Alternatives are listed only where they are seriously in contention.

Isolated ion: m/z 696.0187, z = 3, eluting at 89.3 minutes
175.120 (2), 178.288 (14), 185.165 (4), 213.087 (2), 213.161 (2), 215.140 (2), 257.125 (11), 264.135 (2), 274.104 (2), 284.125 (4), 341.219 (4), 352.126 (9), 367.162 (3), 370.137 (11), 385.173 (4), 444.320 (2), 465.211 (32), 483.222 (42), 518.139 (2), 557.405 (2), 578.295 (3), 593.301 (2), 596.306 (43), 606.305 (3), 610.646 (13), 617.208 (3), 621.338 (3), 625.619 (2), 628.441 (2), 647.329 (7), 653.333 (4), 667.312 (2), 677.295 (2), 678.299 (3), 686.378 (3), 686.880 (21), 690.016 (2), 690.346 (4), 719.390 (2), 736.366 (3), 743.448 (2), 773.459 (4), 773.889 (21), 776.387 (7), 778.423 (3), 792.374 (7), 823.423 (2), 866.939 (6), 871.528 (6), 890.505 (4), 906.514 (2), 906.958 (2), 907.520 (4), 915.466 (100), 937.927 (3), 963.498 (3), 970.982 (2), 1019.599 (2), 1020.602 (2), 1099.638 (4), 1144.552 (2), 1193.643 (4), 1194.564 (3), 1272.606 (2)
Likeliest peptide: GAQPSVPWREEIDAFLDR (prob. 0.90)
PTMs: none
Formula: C93H140N26O29
Bonds covered: 7 of 17
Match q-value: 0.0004
Protein match: Ribokinase (rbsK, P0A9J7)
Position in protein: 290-307
Order not fixed by the main ion series: G1-A2, S5-V6, P7-I12, A14-D17
Labelled peaks:
175.120 2 y1
178.288 14 unknown
185.165 4 unknown
213.087 2 unknown
213.161 2 unknown
215.140 2 unknown
257.125 11 b3
264.135 2 unknown
274.104 2 unknown
284.125 4 unknown
341.219 4 unknown
352.126 9 unknown
367.162 3 unknown
370.137 11 unknown
385.173 4 unknown
444.320 2 unknown
465.211 32 unknown
483.222 42 unknown
518.139 2 unknown
557.405 2 unknown
578.295 3 unknown
593.301 2 unknown
596.306 43 unknown
606.305 3 unknown
610.646 13 y15^3
617.208 3 unknown
621.338 3 y5
625.619 2 unknown
628.441 2 unknown
647.329 7 unknown
653.333 4 y16^3
667.312 2 unknown
677.295 2 unknown
678.299 3 unknown
686.378 3 unknown
686.880 21 unknown
690.016 2 precursor-H2O^3
690.346 4 precursor-NH3^3
719.390 2 unknown
736.366 3 y6
743.448 2 unknown
773.459 4 unknown
773.889 21 y12^2
776.387 7 unknown
778.423 3 unknown
792.374 7 unknown
823.423 2 unknown
866.939 6 y14^2
871.528 6 unknown
890.505 4 unknown
906.514 2 unknown
906.958 2 y15-NH3^2
907.520 4 unknown
915.466 100 y15^2
937.927 3 unknown
963.498 3 unknown
970.982 2 y16-NH3^2
1019.599 2 unknown
1020.602 2 unknown
1099.638 4 unknown
1144.552 2 unknown
1193.643 4 unknown
1194.564 3 unknown
1272.606 2 unknown

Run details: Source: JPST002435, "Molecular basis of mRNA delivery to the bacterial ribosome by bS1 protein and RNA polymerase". Taxon: Escherichia coli. Protein digestion was performed with trypsin. Acquired on Orbitrap Fusion Lumos with HCD.